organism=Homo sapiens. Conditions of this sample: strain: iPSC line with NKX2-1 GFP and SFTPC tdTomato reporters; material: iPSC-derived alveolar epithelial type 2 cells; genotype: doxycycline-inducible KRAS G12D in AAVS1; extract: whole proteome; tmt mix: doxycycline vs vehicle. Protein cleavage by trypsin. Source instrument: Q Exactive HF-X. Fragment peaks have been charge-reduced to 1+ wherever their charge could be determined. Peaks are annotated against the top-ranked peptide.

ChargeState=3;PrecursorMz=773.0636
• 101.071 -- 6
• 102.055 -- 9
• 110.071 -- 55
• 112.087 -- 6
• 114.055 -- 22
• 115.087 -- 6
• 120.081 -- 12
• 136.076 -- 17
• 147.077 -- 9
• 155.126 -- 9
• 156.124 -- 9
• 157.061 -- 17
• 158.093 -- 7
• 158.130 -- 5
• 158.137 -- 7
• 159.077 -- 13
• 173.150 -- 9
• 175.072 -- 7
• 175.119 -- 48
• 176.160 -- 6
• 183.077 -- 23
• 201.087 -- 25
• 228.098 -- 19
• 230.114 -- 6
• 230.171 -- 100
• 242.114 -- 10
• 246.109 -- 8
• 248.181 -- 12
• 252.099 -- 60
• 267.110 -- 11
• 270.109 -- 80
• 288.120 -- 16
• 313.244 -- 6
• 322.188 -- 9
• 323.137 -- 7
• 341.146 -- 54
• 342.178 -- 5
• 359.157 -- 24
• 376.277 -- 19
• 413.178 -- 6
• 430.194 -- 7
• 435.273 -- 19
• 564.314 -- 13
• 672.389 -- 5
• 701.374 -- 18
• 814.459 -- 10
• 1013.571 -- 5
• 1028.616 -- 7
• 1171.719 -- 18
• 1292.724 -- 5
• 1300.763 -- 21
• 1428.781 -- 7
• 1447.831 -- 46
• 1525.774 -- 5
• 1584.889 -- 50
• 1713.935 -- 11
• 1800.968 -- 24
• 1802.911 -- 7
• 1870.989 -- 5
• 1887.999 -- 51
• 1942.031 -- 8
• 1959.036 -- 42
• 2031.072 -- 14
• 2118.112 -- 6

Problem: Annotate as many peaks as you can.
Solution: y1 +R (175.119), y2 +F (322.188), y3 +I (435.273), y4 +E (564.314), y5 +H (701.374), y6 +L (814.459), y7 +K[+229.1629] (1171.719), y8 +E (1300.763), y9 +F (1447.831), y10 +H (1584.889), y11 +E (1713.935), y12 +S (1800.968), y13 +S (1887.999), y14 +A (1959.036), b1 +[+42.0106]-A (114.055), b2 +S (201.087), b3 +S (288.120), b4 +A (359.157), b5 +A (430.194), y1-NH3 (158.093), b2-H2O (183.077), b3-H2O (270.109), b4-H2O (341.146), internal SS-CO (147.077), internal SS-H2O (157.061), internal SA (159.077), internal SS (175.072), internal SSA-H2O (228.098), internal SAA (230.114), internal SSA (246.109), internal EH (267.110), immonium E (102.055), immonium H (110.071), immonium R-NH3 (112.087), immonium F (120.081), tag ion (230.171)

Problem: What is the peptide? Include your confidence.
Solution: [+42.0106]-ASSAASSEHFEK[+229.1629]LHEIFR - very high, 99%

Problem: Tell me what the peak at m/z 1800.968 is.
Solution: m/z 1800.968, ion y12, the last 12 residues (SEHFEKLHEIFR), charge 1+.

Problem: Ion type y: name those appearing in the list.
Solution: y1, y2, y3, y4, y5, y6, y7, y8, y9, y10, y11, y12, y13 and y14.

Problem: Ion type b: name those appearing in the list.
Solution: b1, b2, b3, b4 and b5.